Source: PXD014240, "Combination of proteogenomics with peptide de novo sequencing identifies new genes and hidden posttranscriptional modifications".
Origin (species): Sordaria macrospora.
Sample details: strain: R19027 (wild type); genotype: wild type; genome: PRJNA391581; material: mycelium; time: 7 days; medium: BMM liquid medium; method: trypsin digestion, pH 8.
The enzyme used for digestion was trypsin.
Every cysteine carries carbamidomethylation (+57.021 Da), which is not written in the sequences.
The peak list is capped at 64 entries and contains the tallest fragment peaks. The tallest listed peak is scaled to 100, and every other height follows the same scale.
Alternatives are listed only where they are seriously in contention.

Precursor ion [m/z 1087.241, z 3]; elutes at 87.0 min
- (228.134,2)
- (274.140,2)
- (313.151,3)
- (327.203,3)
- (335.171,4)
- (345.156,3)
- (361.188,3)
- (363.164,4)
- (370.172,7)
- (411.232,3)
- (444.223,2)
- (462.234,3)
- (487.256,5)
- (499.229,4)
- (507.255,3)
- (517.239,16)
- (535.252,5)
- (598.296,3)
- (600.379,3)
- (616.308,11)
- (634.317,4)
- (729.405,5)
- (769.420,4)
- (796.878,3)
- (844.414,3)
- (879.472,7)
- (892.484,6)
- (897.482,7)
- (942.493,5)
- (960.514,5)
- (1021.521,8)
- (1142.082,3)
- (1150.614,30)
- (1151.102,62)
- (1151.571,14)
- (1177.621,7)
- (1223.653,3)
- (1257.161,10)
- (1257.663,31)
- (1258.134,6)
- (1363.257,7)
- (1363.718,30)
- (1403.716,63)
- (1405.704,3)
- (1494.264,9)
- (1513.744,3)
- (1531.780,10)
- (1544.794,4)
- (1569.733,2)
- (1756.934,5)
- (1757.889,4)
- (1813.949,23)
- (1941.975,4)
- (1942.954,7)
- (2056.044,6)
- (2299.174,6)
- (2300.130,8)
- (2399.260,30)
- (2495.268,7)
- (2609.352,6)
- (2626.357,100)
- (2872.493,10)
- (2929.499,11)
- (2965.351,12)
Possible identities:
1. TATGGFVLNVPFLEGPKQPEGVEYEQVVVR	99%
Molecular formula: C149H231N37O45 | Calculated monoisotopic mass: 3258.6925 Da | Bond coverage: 18 of 29 | Protein match: Dolichyl-diphosphooligosaccharide--protein glycosyltransferase subunit 1 (SMACR_05819, A0A8S8ZKJ2) | Location: 373-402 | Taxon: Sordaria macrospora | Measured neutral mass: 3258.701 Da | Residues the ladder does not order: T1-T3, P11-F12, P16-K17, P19-E20, G21-V22, Y24-E25, Q26-R30
Interpreted peaks:
600.379 → y5
892.484 → y7
1021.521 → y8
1177.621 → y10
1403.716 → y12
1531.780 → y13
1756.934 → y15
1813.949 → y16
1942.954 → y17
2056.044 → y18
1150.614 → y20^2+
2399.260 → y21
1257.161 → y22^2+
2626.357 → y23
1363.257 → y24^2+
2872.493 → y25
2929.499 → y26
274.140 → b3
535.252 → b6
634.317 → b7
960.514 → b10
1513.744 → y13-H2O
1142.082 → y20-NH3^2+
2495.268 → y22-H2O
2609.352 → y23-NH3
313.151 → b4-H2O
370.172 → b5-H2O
517.239 → b6-H2O
616.308 → b7-H2O
729.405 → b8-H2O
844.414 → b9-NH3
942.493 → b10-H2O
507.255 → a6
228.134 → int. LN
327.203 → int. VLN
361.188 → int. GGFV
363.164 → int. TGGF
411.232 → int. GPKQ
487.256 → int. PFLE